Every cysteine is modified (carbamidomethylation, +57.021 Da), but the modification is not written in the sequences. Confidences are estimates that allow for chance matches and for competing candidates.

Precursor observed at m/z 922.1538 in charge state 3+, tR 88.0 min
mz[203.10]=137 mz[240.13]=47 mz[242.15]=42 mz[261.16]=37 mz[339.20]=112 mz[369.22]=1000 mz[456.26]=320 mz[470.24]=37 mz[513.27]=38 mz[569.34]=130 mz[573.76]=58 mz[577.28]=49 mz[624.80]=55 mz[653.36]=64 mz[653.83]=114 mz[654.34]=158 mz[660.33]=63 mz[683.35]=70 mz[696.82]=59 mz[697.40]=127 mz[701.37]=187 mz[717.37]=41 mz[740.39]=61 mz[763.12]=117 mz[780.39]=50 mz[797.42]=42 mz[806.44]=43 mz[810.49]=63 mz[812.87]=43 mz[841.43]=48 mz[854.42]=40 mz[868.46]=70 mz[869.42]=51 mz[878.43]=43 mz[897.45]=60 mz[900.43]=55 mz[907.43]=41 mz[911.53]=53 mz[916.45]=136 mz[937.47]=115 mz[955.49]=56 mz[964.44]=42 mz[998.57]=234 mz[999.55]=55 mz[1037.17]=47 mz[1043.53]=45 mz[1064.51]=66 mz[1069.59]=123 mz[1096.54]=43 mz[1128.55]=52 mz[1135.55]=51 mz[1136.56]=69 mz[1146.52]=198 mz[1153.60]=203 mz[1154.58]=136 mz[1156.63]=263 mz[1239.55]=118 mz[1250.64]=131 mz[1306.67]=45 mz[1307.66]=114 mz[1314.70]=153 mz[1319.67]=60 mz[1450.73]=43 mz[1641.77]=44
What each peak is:
* 240.13 = b3-H2O
* 242.15 = LQ internal
* 339.20 = PLQ internal
* 369.22 = y3
* 456.26 = y4
* 569.34 = y5
* 653.36 = b7
* 697.40 = y6
* 740.39 = b8
* 780.39 = b9-NH3
* 797.42 = b9
* 806.44 = y16++
* 810.49 = y7
* 868.46 = b10
* 911.53 = y8
* 937.47 = b11-H2O
* 955.49 = b11
* 998.57 = y9
* 1069.59 = y10
* 1135.55 = b13-H2O
* 1136.56 = b13-NH3
* 1153.60 = b13
* 1156.63 = y11
* 1250.64 = b14
* 1314.70 = y13
* 1319.67 = b15-H2O
* 1450.73 = b16
Best hit: ASVGPLQSGASPTPSISASASTLQLSPPR - high, 99%
Formula: C118H198N34O42 | Theoretical neutral mass: 2763.4403 Da | Precursor error: -0.3 ppm | Explained intensity: 58% | Bond coverage: 17 of 28 | Protein match: Zinc finger protein 280D (ZNF280D, Q6N043) | Protein's organism: Homo sapiens | Order taken from the database: A1-Q7, P12-T13, S15-I16, S17-A18, P27-R29

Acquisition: The sample material stems from Homo sapiens. Sample conditions: strain: U2OS; treatment: hydroxyurea; time: 2 h; extract: His10-SUMO-2 conjugate purification (denaturing). The protease here was trypsin. Acquired with HCD fragmentation.